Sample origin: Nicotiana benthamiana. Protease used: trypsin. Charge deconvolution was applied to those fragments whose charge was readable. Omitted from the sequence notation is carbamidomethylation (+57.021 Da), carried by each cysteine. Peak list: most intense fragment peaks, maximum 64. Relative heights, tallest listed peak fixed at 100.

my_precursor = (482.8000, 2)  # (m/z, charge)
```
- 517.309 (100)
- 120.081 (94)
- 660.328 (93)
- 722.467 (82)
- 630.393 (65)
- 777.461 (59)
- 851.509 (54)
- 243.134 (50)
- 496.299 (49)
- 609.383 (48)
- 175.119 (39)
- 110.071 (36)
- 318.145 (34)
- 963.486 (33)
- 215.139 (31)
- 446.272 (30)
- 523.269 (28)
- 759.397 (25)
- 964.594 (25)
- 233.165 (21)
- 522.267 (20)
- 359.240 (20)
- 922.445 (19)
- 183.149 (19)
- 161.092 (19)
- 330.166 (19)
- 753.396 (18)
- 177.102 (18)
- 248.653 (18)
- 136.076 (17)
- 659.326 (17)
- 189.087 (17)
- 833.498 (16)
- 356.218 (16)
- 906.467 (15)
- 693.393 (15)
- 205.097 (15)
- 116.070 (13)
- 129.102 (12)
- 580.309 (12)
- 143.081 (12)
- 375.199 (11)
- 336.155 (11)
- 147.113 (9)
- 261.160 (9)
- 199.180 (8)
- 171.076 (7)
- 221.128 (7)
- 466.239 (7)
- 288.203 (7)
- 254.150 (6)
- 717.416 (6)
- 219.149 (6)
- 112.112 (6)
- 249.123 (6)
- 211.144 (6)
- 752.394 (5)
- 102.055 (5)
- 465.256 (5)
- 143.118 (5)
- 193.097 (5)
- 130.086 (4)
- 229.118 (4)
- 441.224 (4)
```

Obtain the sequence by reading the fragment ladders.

The precursor at m/z 482.8000, charge 2+, has a neutral mass of 963.585 Da.

y-ion series, C-terminus onward, starting at 19.018 (water plus a proton):
y1 175.119: +156.101 = R
y2 288.203: +113.084 = L/I
y3 359.240: +71.037 = A
y4 496.299: +137.059 = H
y5 609.383: +113.084 = L/I
y6 722.467: +113.084 = L/I
y7 851.509: +129.042 = E
The whole peptide (MH+) lies 113.08 above the last y ion, matching L/I

From the N-terminus, the b series, with one proton (1.007) as its origin:
b2 243.134: +242.127 = perhaps E + L/I, or K + N (order unknown)
b3 356.218: +113.084 = L/I

It matches IELLHAIR, which is 963.587 Da by calculation. Telling L from I takes more than these masses.

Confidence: 99%
Marked peaks: 102.055 is E immonium; 110.071 is H immonium; 175.119 is y1; 215.139 is a2; 243.134 is b2; 248.653 is y4²⁺; 288.203 is y2; 356.218 is b3; 359.240 is y3; 496.299 is y4; 609.383 is y5; 722.467 is y6; 833.498 is y7-H2O; 851.509 is y7; 964.594 is precursor